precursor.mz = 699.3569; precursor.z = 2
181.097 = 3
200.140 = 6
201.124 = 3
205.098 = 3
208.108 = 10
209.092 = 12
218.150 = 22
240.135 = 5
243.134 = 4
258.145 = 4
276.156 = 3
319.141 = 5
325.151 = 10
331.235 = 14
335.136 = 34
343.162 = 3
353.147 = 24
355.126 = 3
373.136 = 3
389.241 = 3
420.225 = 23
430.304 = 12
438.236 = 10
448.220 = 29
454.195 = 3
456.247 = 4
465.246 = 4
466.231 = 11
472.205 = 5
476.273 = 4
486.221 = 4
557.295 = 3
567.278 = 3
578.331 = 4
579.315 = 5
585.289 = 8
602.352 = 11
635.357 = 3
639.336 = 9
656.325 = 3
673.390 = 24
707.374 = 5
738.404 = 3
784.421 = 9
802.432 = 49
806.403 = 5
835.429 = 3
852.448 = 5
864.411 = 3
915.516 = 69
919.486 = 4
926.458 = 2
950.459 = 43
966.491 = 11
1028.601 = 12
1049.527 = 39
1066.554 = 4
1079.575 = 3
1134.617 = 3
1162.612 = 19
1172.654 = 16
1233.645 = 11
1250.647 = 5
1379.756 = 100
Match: FGNLNNVYSLEK [90%]
Modifications: none; Calculated monoisotopic mass: 1396.6987 Da; Mass error: +0.4 ppm; Bonds covered: 10 of 11; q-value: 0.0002; Protein: mRNA 3'-end-processing protein RNA14 (RNA14, P25298); Protein positions: 533-544
Peak assignments:
y2 276.156
y3 389.241
y4 476.273
y5 639.336
y6 738.404
y7 852.448
y8 966.491
y9 1079.575
y11 1250.647
b2 205.098
b3 319.141
y2-H2O 258.145
y7-NH3 835.429

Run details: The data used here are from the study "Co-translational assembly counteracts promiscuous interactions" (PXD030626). Taxonomy: Saccharomyces cerevisiae. Conditions of this sample: material: affinity pull-down eluate. Proteins were cut into peptides with trypsin. The peptides were measured on Orbitrap Fusion Lumos. The software merged each recognised isotope cluster into one peak at charge 1.